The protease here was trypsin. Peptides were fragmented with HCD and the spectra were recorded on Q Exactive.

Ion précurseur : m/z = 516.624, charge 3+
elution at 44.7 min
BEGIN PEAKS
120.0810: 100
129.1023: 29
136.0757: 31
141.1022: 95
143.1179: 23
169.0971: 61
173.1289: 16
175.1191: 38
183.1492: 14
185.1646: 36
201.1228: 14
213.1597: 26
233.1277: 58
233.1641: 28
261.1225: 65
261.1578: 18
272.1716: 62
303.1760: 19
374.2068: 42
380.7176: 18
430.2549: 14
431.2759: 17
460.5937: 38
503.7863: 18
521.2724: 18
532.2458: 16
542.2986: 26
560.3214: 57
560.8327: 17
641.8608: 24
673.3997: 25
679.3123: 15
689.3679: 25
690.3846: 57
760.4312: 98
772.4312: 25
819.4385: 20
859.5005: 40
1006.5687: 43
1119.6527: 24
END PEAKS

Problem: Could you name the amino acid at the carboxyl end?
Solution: Arginine [R].

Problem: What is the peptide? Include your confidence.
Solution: PAPYLFVSLEQKR
Est. probability: 99%
Not ruled out: -

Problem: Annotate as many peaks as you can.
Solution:
m/z 175.12: y1+ +R
m/z 431.28: y3+ +QK
m/z 560.32: y4+ +E
m/z 673.40: y5+ +L
m/z 760.43: y6+ +S
m/z 380.72: y6++
m/z 859.50: y7+ +V
m/z 430.25: y7++
m/z 1006.57: y8+ +F
m/z 503.79: y8++
m/z 1119.65: y9+ +L
m/z 641.86: y10++ +Y
m/z 690.38: y11++ +P
m/z 460.59: y11+++
m/z 169.10: b2+ +PA
m/z 542.30: b5+ +PYL
m/z 689.37: b6+ +F
m/z 141.10: a2+
m/z 173.13: internal SL-CO
m/z 201.12: internal SL
m/z 233.13: internal PY-CO
m/z 233.16: internal LF-CO
m/z 261.12: internal PY
m/z 261.16: internal LF
m/z 374.21: internal PYL
m/z 521.27: internal PYLF
m/z 120.08: imm. F
m/z 136.08: imm. Y